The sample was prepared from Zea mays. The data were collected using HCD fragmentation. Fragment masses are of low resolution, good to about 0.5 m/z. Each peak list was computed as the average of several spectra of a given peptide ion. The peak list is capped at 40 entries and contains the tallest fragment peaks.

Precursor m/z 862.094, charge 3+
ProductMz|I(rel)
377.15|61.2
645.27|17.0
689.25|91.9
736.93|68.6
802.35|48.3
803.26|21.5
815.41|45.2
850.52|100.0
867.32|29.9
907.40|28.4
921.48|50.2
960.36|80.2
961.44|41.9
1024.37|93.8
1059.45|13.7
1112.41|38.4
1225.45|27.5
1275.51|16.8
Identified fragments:
377.15	y3 +SDR
867.32	y7
1112.41	y10 +SGT
815.41	b7
850.52	b16-H2O^2
736.93	b13^2 or b20^3
907.40	b17-NH3^2 or b17-H2O^2
Best candidate: KPILLIHGEQDNNSGTLTM(ox)Q(deam)SDR
Certainty: tentative